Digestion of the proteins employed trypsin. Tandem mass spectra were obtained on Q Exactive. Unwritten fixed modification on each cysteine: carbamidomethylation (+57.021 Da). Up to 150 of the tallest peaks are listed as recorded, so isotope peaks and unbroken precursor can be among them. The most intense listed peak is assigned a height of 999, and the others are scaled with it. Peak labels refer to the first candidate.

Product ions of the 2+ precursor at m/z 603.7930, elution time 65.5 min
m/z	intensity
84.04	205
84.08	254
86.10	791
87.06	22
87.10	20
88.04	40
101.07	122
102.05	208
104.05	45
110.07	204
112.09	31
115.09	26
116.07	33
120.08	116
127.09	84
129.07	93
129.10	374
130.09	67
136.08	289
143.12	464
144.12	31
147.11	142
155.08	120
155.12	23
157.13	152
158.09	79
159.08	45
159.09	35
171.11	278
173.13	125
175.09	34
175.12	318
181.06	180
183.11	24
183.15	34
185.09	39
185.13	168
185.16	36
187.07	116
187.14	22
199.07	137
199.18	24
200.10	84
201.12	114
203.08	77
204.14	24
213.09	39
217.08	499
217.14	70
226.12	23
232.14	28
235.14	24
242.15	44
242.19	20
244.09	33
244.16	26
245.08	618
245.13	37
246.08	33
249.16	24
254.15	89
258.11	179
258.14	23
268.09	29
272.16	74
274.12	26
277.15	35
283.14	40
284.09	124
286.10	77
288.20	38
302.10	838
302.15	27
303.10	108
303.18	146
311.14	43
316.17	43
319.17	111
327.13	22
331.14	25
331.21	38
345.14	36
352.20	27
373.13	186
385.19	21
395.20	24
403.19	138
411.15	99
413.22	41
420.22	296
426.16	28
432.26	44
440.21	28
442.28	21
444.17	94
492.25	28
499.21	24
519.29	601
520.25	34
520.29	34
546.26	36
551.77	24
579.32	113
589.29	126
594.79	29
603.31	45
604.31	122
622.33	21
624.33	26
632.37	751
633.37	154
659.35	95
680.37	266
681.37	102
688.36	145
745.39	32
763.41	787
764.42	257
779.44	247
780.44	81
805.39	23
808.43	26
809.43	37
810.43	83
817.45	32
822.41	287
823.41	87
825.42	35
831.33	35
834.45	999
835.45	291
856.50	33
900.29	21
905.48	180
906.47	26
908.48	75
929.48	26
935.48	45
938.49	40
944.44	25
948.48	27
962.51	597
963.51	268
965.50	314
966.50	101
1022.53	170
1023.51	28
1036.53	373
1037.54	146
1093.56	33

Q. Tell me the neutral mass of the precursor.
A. 1205.571 Da = 2 × (m/z − 1.00728).

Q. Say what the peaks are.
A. y1 +R (175.12); y3 +GS (319.17); y4 +T (420.22); y5 +V (519.29); y6 +I (632.37); y7 +M (763.41); y8 +A (834.45); y9 +A (905.48); y10 +G (962.51); b2 +DE (245.08); b3 +G (302.10); b4 +A (373.13); b5 +A (444.17); y1-NH3 (158.09); y3-NH3 (302.15); y4-NH3 (403.19); y7-H2O (745.39); b3-H2O (284.09); b5-H2O (426.16); a1 (88.04); a2 (217.08); a4 (345.14); parent-H2O++ (594.79); int. GA-CO (101.07); int. GA (129.07); int. TG (159.08); int. VT-CO (173.13); int. AM-CO (175.09); int. VT-H2O (183.11); int. EG (187.07); int. GAA (200.10); int. VT (201.12); int. AM (203.08); int. EGA (258.11); int. VTG (258.14); int. AAM (274.12); int. AMI (316.17); int. GAAM (331.14); imm E-H2O (84.04); imm L/I (86.10); imm E (102.05); imm M (104.05); imm R-NH3 (112.09); imm L/I isotope (87.10); b2 isotope (246.08); b3 isotope (303.10); y5 isotope (520.29); y6 isotope (633.37); y7 isotope (764.42); y8 isotope (835.45); y10 isotope (963.51)

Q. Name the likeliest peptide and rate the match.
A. DEGAAMIVTGSR (99%)
Further peaks fit a co-eluting peptide: AVAGEVTFTGVR (2+), giving b2 (171.11); b3 (242.15); y3 (331.21); y4 (432.26); y5 (579.32); y6 (680.37); y7 (779.44); y8 (908.48); y9 (965.50); y10 (1036.53)